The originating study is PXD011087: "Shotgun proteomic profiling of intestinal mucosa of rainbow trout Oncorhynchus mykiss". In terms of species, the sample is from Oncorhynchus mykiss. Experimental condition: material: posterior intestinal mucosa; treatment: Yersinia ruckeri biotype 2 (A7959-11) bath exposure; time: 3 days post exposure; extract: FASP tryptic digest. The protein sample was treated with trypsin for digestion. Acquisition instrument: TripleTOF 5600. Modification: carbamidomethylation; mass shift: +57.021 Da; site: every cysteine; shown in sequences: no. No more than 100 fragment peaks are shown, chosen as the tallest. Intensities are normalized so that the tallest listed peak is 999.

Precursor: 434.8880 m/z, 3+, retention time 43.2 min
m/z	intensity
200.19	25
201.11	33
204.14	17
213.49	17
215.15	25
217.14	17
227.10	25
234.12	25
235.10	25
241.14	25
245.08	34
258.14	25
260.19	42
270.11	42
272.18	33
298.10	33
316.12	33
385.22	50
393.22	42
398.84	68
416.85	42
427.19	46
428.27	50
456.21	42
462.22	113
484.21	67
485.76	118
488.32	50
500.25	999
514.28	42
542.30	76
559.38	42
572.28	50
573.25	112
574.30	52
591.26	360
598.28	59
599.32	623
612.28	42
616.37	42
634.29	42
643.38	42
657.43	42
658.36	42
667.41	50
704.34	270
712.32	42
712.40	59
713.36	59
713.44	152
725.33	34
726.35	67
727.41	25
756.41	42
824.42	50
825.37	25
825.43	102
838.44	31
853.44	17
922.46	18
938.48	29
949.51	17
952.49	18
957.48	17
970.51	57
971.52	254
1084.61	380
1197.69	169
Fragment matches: y4 at 462.22 | y5 +E at 591.26 | y6 +L at 704.34 | b3 +RLD at 385.22 | b4 +D at 500.25 | b5 +V at 599.32 | b6 +L at 712.40 | y2-H2O at 258.14 | y5-H2O at 573.25 | b7-NH3 at 824.42 | internal-EDA at 316.12
Plausible peptides:
  RLDDVLEDAEK (0.99)
Error: -3.2 ppm
Share of listed intensity explained: 46%
Order not fixed by the main ion series: R1-D3, D8-K11